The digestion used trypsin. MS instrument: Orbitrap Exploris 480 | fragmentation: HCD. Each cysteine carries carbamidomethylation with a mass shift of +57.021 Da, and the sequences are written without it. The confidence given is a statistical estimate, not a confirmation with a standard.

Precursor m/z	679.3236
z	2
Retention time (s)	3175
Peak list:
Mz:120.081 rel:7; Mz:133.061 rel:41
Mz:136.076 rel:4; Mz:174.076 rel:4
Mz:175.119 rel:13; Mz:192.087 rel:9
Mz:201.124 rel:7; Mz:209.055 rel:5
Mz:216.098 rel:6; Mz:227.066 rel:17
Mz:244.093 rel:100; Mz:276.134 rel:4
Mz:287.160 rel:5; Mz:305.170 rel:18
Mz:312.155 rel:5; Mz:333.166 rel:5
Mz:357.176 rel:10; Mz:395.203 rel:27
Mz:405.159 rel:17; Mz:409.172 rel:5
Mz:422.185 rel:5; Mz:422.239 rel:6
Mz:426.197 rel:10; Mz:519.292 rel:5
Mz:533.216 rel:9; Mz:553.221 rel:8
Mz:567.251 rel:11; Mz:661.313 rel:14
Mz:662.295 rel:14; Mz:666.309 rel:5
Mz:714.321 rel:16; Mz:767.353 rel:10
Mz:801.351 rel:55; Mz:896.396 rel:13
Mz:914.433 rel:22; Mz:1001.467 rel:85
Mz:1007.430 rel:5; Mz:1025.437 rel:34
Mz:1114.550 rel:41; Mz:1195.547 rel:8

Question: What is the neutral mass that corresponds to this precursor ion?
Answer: First m/z − 1.00728, then × 2: 1356.633 Da.

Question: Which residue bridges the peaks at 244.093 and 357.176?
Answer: The two peaks differ by 113.083; this matches leucine or isoleucine (L/I), residue mass 113.084.

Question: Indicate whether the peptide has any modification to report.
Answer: No modifications to list.

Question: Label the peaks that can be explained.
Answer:
- immonium F, 120.081
- immonium Y, 136.076
- y1+, 175.119
- int IS, 201.124
- a2+, 216.098
- b2-NH3+, 227.066
- b2+, 244.093
- b3+, 357.176
- y3+, 395.203
- b4-H2O+, 426.197
- y5+, 567.251
- y6+, 714.321
- y7+, 801.351
- y8+, 914.433
- y9+, 1001.467
- y10+, 1114.550

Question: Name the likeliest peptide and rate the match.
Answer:
#1 DQISLSFGDGYR | high, 99%

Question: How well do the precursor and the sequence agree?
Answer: That is an error of +1.2 ppm, since the calculated m/z is 679.3228.

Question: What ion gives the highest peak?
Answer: m/z 244.093 corresponds to b2+, i.e. the first 2 residues (DQ), charge 1+.

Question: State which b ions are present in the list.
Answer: b2 and b3.

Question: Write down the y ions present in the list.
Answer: y1, y3, y5, y6, y7, y8, y9 and y10.